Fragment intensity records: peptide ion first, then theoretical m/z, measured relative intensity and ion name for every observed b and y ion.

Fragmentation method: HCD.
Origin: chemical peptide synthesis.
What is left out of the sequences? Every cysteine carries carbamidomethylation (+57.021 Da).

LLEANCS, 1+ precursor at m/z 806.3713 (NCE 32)
227.1754 100 b2+
266.0805 80 y2+
356.2180 52 b3+
380.1234 31 y3+
427.2551 18 b4+
451.1606 9 y4+
541.2980 21 b5+
580.2031 6 y5+
701.3287 14 b6+

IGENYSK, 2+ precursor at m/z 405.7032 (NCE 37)
147.1128 60 y1+
171.1128 21 b2+
234.1448 100 y2+
397.2082 58 y3+
511.2511 35 y4+
640.2937 9 y5+
697.3151 87 y6+

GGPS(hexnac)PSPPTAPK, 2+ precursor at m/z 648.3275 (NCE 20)
212.1030 4 b3+
244.1656 32 y2+
315.2027 5 y3+
397.7240 6 y8++
591.3061 100 y10++
610.3559 23 y6+
686.2991 4 b6+
794.4407 59 y8+
1084.5521 11 y9+

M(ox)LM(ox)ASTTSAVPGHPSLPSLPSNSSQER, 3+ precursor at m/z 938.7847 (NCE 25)
261.1267 21 b2+
408.1621 37 b3+
479.1992 16 b4+
566.2313 11 b5+
895.4450 100 y17++
904.4119 26 y8+
944.9792 16 y18++
980.4978 16 y19++
1024.0138 26 y20++
1025.4642 21 b10+
1074.5376 26 y21++
1125.0615 21 y22++
1168.5775 32 y23++
1201.5808 37 y11+
1204.0961 26 y24++
1277.6138 16 y25++
1498.7496 26 y14+

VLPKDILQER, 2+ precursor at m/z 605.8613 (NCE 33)
175.1190 7 y1+
213.1598 6 b2+
304.1616 1 y2+
432.2201 4 y3+
451.2587 14 y7++
499.7851 100 y8++
545.3042 9 y4+
556.3271 6 y9++
658.3882 12 y5+
773.4152 39 y6+
901.5101 12 y7+
998.5629 43 y8+

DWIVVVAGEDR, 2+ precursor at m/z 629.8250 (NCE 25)
175.1190 6 y1+
290.1459 6 y2+
302.1135 100 b2+
373.1956 1 y7++
415.1976 67 b3+
419.1885 4 y3+
476.2100 52 y4+
479.2718 2 y9++
514.2660 42 b4+
547.2471 43 y5+
613.3344 28 b5+
646.3155 65 y6+
712.4028 12 b6+
745.3839 88 y7+
783.4399 7 b7+
844.4523 97 y8+
957.5364 33 y9+

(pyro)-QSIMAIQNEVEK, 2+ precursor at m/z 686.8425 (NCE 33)
147.1128 13 y1+
199.0713 1 b2+
276.1554 13 y2+
312.1554 53 b3+
375.2238 14 y3+
430.2296 5 y7++
443.1959 100 b4+
504.2664 10 y4+
514.2330 54 b5+
531.2684 2 y9++
618.3093 33 y5+
627.3171 5 b6+
746.3679 81 y6+
859.4520 80 y7+
930.4891 72 y8+
1061.5295 14 y9+

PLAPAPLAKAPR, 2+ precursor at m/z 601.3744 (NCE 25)
175.1190 2 y1+
211.1441 37 b2+
272.1717 14 y2+
282.1812 64 b3+
343.2088 2 y3+
376.7425 15 y7++
379.2340 3 b4+
412.2610 2 y8++
450.2711 9 b5+
460.7874 61 y9++
496.3060 74 y10++
542.3409 2 y5+
552.8480 13 y11++
752.4777 24 y7+
823.5148 3 y8+
920.5676 100 y9+
991.6047 25 y10+